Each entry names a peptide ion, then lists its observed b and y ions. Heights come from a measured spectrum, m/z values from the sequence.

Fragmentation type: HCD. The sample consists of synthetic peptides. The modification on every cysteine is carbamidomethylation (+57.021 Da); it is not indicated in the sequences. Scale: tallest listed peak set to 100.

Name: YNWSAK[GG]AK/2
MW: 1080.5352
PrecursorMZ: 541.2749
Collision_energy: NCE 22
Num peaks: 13
147.113 5 y1
218.150 7 y2
278.114 76 b2
402.722 14 y6++
459.743 10 y7++
464.193 16 b3
531.325 26 y4
551.225 5 b4
618.357 64 y5
804.436 100 y6
864.400 4 b6
918.479 13 y7
935.437 3 b7

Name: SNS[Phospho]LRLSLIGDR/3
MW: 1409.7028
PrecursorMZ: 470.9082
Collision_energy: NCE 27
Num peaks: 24
174.087 4 y3++
175.119 17 y1
202.082 15 b2
230.629 16 y4++
287.171 3 y5++
290.146 3 y2
319.637 5 b5++
347.167 100 y3
369.081 1 b3
376.179 2 b6++
419.695 5 b7++
460.251 84 y4
465.280 17 y8++
476.237 2 b8++
521.822 27 y9++
573.336 25 y5
605.321 28 y10++
638.266 7 b5
660.367 14 y6
662.343 7 y11++
751.350 4 b6
773.452 6 y7
838.382 11 b7
951.466 19 b8

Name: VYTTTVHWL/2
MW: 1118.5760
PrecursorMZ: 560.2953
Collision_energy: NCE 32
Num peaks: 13
132.102 4 y1
263.139 52 b2
318.181 22 y2
364.187 8 b3
455.240 100 y3
494.748 2 b8++
554.309 13 y4
566.282 2 b5
655.356 22 y5
756.404 38 y6
802.409 2 b7
857.452 90 y7
1020.515 19 y8

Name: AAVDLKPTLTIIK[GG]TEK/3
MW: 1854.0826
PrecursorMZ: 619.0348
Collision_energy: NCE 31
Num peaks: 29
143.081 34 b2
147.113 11 y1
242.150 11 b3
276.155 3 y2
357.177 6 b4
366.716 13 y5++
377.203 25 y3
423.258 7 y6++
470.261 13 b5
473.782 2 y7++
505.798 4 b10++
598.356 3 b6
619.341 71 y4
629.374 15 y10++
693.422 22 y11++
732.425 100 y5
749.964 13 y12++
796.456 13 b8
807.477 46 y13++
845.509 39 y6
857.011 43 y14++
892.530 8 y15++
909.540 16 b9
946.557 31 y7
1010.588 19 b10
1059.641 4 y8
1123.672 7 b11
1160.688 2 y9
1257.741 47 y10

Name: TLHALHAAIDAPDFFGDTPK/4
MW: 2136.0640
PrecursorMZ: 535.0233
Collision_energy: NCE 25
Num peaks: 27
215.139 1 b2
244.166 11 y2
332.669 18 y6++
345.213 6 y3
352.198 4 b3
372.711 2 b7++
406.203 9 y7++
408.230 9 b8++
460.240 4 y4
464.772 4 b9++
512.243 12 y9++
517.262 86 y5
522.285 54 b10++
536.319 1 b5
557.804 81 b11++
663.844 76 b13++
664.330 100 y6
673.378 2 b6
737.378 16 b14++
744.415 2 b7
811.398 11 y7
815.452 5 b8
926.425 9 y8
928.536 6 b9
1043.563 6 b10
1114.600 12 b11
1326.680 3 b13

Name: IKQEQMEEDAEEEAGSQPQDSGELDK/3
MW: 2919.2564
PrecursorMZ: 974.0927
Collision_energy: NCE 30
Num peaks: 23
147.113 3 y1
242.186 2 b2
262.140 9 y2
375.224 8 y3
494.733 24 y9++
499.287 2 b4
561.288 6 y5
627.346 3 b5
648.320 15 y6
666.293 3 b11++
730.814 2 b12++
758.387 2 b6
763.347 14 y7
795.350 3 y15++
887.429 6 b7
988.458 100 y9
1116.517 2 y10
1131.499 6 b9
1202.536 7 b10
1203.549 11 y11
1260.570 16 y12
1331.578 13 b11
1460.621 6 b12

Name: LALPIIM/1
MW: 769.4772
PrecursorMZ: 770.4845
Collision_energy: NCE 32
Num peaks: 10
150.058 4 y1
185.128 34 b2
263.142 74 y2
298.213 23 b3
376.226 5 y3
395.265 61 b4
473.279 100 y4
508.349 40 b5
586.363 15 y5
621.433 5 b6

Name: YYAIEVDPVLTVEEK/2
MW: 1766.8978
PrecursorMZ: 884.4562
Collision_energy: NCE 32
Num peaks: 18
147.113 3 y1
276.155 7 y2
327.134 100 b2
398.171 83 b3
405.198 9 y3
457.763 2 y8++
504.266 16 y4
511.255 4 b4
605.314 29 y5
640.298 4 b5
718.398 21 y6
817.467 3 y7
914.519 76 y8
1029.546 35 y9
1128.615 28 y10
1257.657 32 y11
1370.741 12 y12
1441.778 13 y13

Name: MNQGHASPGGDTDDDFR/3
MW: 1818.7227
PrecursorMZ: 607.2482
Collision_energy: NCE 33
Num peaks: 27
175.119 18 y1
246.091 13 b2
322.187 100 y2
363.653 2 b7++
384.662 2 y6++
437.214 17 y3
440.690 2 b9++
547.723 23 y10++
552.241 28 y4
568.230 9 b5
577.238 5 b12++
639.267 12 b6
667.268 43 y5
692.265 2 b14++
723.798 3 y14++
726.299 30 b7
768.316 37 y6
787.827 2 y15++
844.848 7 y16++
880.373 2 b9
883.343 9 y7
940.364 18 y8
997.386 38 y9
1052.421 2 b11
1094.438 32 y10
1181.471 8 y11
1252.508 9 y12

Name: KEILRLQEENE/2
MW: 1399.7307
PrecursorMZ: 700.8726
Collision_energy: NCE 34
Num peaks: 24
148.060 41 y1
258.145 34 b2
262.103 73 y2
320.711 5 b5++
371.229 34 b3
377.253 2 b6++
391.146 7 y3
441.282 14 b7++
484.313 9 b4
505.803 34 b8++
520.189 5 y4
570.325 43 b9++
627.346 41 b10++
640.414 48 b5
648.247 2 y5
753.498 41 b6
881.557 57 b7
917.432 39 y7
1010.599 48 b8
1030.516 55 y8
1139.642 55 b9
1143.600 100 y9
1253.685 14 b10
1272.643 75 y10

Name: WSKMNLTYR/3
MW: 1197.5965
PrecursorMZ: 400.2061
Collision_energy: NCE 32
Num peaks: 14
175.119 47 y1
220.119 2 y3++
267.131 2 b4++
274.119 2 b2
276.661 1 y4++
338.182 53 y2
439.230 100 y3
463.250 9 y7++
506.766 8 y8++
533.254 4 b4
552.314 29 y4
647.297 2 b5
666.357 48 y5
797.397 72 y6

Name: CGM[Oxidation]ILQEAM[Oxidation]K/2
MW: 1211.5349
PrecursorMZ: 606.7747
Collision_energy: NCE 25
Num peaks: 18
147.113 24 y1
218.059 22 b2
294.148 15 y2
365.095 90 b3
365.185 24 y3
478.179 46 b4
494.228 44 y4
498.249 13 y8++
526.759 3 y9++
591.263 30 b5
622.286 68 y5
719.321 13 b6
735.371 100 y6
848.455 54 y7
919.401 4 b8
995.490 23 y8
1052.511 9 y9
1066.437 10 b9

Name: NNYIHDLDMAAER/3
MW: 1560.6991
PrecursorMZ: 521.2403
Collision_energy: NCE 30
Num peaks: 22
175.119 20 y1
188.103 3 y3++
223.622 6 y4++
229.093 20 b2
289.142 7 y5++
304.162 14 y2
375.199 78 y3
379.167 2 b6++
392.156 7 b3
446.236 100 y4
493.222 3 b8++
505.241 2 b4
529.240 76 y9++
577.276 45 y5
585.782 22 y10++
667.314 22 y11++
692.303 31 y6
724.335 13 y12++
805.387 12 y7
920.414 22 y8
985.437 9 b8
1057.473 11 y9